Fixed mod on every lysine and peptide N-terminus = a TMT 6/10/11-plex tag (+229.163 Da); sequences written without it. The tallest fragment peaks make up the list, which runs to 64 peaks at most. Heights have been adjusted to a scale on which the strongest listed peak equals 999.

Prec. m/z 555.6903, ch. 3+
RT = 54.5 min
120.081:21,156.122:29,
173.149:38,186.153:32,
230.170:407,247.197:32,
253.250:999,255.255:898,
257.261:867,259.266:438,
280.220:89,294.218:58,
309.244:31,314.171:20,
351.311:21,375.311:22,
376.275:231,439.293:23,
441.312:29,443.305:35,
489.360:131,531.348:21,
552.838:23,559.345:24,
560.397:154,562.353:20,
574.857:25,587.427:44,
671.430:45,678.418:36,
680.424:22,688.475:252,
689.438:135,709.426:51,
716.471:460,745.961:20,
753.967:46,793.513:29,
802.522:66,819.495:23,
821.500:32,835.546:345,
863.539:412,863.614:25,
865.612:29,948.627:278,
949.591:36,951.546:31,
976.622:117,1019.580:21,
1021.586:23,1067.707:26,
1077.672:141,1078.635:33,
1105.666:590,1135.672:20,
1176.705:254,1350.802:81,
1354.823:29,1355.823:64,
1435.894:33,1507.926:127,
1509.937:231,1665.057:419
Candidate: KEFIEALK, probability 99%
Chemical formula: C70[13C]12H136N13[15N]3O19; Error: +0.6 ppm; Explained intensity: 50%; Cleavages seen: 7 of 7; Precursor neutral mass: 1664.049 Da; Order not shown by the fragments: none
Marked peaks:
y1	376.275
y2	489.360
y3	560.397
y4	689.438
y5	802.522
y6	949.591
y7	1078.635
b1	587.427
b1++	294.218
b2	716.471
b3	863.539
b4	976.622
b5	1105.666
b6	1176.705
y4-H2O	671.430
a2	688.475
a3	835.546
a4	948.627
a5	1077.672
parent	1665.057
internal IEA	314.171
immonium F	120.081
cleaved tag	230.170

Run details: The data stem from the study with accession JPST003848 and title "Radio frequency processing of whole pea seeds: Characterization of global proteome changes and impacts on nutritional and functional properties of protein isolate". Organism: Lathyrus oleraceus subsp. oleraceus. Conditions of this sample: material: seed protein isolate. Protein digestion was performed with trypsin. Which instrument? Q Exactive.